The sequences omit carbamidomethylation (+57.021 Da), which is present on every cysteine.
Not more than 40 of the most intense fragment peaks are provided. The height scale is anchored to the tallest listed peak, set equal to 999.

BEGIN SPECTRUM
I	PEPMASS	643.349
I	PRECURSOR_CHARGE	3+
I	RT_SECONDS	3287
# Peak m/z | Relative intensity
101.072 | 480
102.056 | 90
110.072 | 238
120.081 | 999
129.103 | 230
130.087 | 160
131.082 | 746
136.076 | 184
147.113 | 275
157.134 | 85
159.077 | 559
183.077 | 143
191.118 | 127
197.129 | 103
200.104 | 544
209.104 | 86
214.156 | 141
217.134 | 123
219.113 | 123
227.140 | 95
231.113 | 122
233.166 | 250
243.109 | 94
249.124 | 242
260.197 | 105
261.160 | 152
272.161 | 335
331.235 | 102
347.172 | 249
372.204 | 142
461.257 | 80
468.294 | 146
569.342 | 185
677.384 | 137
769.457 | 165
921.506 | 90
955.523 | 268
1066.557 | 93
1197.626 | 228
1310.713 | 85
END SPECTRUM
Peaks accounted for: y1 +K 147.113 | y2 +L 260.197 | y3 +A 331.235 | y4 +H 468.294 | y5 +T 569.342 | y7 +SI 769.457 | y9 +GE 955.523 | y11 +NQ 1197.626 | y12 +I 1310.713 | b2 +SA 159.077 | b3 +L 272.161 | y1-H2O 129.103 | y1-NH3 130.087 | y10-NH3 1066.557 | a2 131.082 | int(FA-CO) 191.118 | int(AQ) 200.104 | int(HA) 209.104 | int(FA) 219.113 | int(LF-CO) 233.166 | int(NQ) 243.109 | int(LF) 261.160 | int(FAQ) 347.172 | immonium Q 101.072 | immonium E 102.056 | immonium H 110.072 | immonium F 120.081
Top hit: SALFAQINQGESITHALK [0.99]
PTMs: none
Elemental formula: C85H138N24O27
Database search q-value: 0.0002
Observed mass: 1927.025 Da
Order not shown by the fragments: S1-A2, F4-Q6, N8-Q9, G10-E11, S12-I13

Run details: Species: Equus caballus. Conditions of this sample: material: synovial fluid; extract: ProteoMiner depleted. Cleaved with trypsin. The instrument used was Q Exactive.